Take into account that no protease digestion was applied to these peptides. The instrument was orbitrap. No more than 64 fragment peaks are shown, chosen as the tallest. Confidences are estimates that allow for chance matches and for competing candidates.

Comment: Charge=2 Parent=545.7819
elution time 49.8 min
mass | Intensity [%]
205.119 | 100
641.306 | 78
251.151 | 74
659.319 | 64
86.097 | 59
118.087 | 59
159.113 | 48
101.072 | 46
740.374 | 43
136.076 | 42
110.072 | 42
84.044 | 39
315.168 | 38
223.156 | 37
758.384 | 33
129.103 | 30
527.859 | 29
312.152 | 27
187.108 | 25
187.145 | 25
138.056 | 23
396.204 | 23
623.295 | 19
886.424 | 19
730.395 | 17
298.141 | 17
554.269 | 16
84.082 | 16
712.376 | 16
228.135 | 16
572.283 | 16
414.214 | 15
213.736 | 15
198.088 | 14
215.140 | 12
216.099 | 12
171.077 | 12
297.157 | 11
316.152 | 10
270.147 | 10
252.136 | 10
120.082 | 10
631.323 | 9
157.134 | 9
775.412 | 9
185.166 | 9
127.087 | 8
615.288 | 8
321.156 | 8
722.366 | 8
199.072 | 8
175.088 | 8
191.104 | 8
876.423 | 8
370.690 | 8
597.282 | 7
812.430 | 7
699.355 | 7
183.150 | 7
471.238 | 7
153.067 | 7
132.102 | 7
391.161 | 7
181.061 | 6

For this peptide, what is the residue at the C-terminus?
V, that is, valine.

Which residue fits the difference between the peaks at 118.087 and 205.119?
Subtraction gives 87.032, which matches the residue mass of serine (S) (87.032).

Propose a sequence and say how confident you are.
HLYGTSVQSV
Est. probability: 99%

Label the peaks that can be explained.
84.04 is immonium Q-NH3, 86.10 is immonium L/I, 101.07 is immonium Q, 110.07 is immonium H, 118.09 is y1+, 136.08 is immonium Y, 187.11 is y2-H2O+, 198.09 is QS-H2O internal, 205.12 is y2+, 216.10 is QS internal, 223.16 is a2+, 228.14 is VQ internal, 251.15 is b2+, 315.17 is y3-H2O+, 316.15 is y3-NH3+, 321.16 is b6-H2O++, 370.69 is b7-H2O++, 396.20 is b3-H2O+, 414.21 is b3+, 471.24 is b4+, 554.27 is b5-H2O+, 572.28 is b5+, 631.32 is a6+, 641.31 is b6-H2O+, 659.32 is b6+, 730.40 is a7+, 740.37 is b7-H2O+, 758.38 is b7+

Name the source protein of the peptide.
Disks large homolog 4 (DLG4, P78352), residues 607 to 616; number of other genes with the same peptide: 1.

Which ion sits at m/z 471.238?
At m/z 471.238: b4+, corresponding to the first 4 residues (HLYG), charge 1+.

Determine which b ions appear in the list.
b2, b3, b4, b5, b6 and b7.